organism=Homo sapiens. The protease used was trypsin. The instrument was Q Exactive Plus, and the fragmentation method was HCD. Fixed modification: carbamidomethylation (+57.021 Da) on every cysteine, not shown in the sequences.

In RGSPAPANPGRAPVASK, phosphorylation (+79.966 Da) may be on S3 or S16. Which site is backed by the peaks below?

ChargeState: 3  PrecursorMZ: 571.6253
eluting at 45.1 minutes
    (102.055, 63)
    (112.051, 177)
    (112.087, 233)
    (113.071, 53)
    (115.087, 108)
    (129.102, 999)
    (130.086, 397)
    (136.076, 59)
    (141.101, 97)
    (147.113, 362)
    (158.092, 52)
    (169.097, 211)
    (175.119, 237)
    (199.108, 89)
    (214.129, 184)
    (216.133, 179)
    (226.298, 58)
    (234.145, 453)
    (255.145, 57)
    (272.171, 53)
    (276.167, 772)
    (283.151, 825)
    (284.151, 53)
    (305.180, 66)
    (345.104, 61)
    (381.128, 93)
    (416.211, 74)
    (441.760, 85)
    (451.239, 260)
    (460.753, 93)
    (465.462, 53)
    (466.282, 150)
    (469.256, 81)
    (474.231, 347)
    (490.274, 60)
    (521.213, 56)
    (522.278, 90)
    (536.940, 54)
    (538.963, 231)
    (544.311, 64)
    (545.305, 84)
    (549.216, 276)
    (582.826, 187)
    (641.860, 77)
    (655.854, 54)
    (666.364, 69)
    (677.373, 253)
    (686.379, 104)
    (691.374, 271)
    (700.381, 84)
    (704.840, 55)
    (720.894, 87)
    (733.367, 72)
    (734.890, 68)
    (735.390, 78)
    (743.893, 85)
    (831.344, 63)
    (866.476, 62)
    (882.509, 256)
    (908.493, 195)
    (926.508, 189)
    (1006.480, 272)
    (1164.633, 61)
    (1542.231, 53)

Localized to S3: RGS(+79.97)PAPANPGRAPVASK. What is seen for y2 at 234.145, b5 at 549.216 and y9 at 882.509 fits S3 and does not fit S16.

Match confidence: very strong
Annotation: [(147.113, "y1 +K"), (234.145, "y2 +S"), (305.180, "y3 +A"), (882.509, "y9"), (441.760, "y9++"), (1164.633, "y12 +PAN"), (582.826, "y12++"), (214.129, "b2 +RG"), (381.128, "b3 +S(+79.97)"), (549.216, "b5 +PA"), (831.344, "b8 +PAN"), (704.840, "b14++"), (129.102, "y1-H2O"), (130.086, "y1-NH3"), (216.133, "y2-H2O"), (490.274, "y10-NH3++"), (283.151, "b3-H3PO4"), (451.239, "b5-H3PO4"), (733.367, "b8-H3PO4"), (522.278, "b11-H3PO4++"), (655.854, "b14-H3PO4++"), (691.374, "b15-H3PO4++"), (734.890, "b16-H3PO4++"), (538.963, "parent-H3PO4+++"), (141.101, "internal PA-CO"), (169.097, "internal PA"), (112.087, "Imm-R-NH3"), (735.390, "b16-H3PO4++ isotope")]